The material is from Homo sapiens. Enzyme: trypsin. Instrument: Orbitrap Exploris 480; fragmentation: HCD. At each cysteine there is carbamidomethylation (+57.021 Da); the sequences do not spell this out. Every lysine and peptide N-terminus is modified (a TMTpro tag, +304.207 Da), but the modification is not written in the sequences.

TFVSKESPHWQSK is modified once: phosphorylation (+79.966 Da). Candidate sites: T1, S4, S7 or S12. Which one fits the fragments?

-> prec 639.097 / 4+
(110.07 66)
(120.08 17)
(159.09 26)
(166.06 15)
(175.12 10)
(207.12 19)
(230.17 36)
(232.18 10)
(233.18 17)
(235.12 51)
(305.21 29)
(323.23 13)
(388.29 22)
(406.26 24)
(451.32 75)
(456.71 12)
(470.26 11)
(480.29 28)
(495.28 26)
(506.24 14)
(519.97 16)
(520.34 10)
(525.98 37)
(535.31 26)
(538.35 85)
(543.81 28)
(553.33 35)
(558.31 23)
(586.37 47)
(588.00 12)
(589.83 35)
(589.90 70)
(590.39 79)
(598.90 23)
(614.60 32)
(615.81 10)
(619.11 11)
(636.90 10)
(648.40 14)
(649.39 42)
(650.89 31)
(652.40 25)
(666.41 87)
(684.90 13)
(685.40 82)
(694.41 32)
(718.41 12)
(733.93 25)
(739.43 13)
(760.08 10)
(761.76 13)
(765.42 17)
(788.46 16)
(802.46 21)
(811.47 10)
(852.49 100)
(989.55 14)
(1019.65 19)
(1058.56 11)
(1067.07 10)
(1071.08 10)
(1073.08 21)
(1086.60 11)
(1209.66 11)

S7 bears the modification, and the peptide is TFVSKES[Phospho]PHWQSK. The site that agrees with b5²⁺ at 586.37, b6²⁺ at 650.89 and b4 at 739.43 is S7 and not S4. Modification at S7 explains y2 at 538.35, y3 at 666.41 and y4 at 852.49; modification at S12 does not. Judged by b2 at 553.33, b5²⁺ at 586.37 and b6²⁺ at 650.89, the fit is to S7 and not to T1.

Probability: 99%
Fragment ions: 110.07 imm H; 120.08 imm F; 159.09 imm W; 207.12 int(PH-CO); 235.12 int(PH); 305.21 cleaved tag; 406.26 b1; 451.32 y1; 495.28 y5²⁺; 520.34 y2-H2O; 538.35 y2; 543.81 y6²⁺; 553.33 b2; 586.37 b5²⁺; 614.60 prec-H3PO4⁴⁺; 648.40 y3-H2O; 649.39 y3-NH3; 650.89 b6²⁺; 652.40 b3; 666.41 y3; 685.40 b7-H3PO4²⁺; 733.93 b8-H3PO4²⁺; 739.43 b4; 802.46 b9-H3PO4²⁺; 852.49 y4; 989.55 y5; 1086.60 y6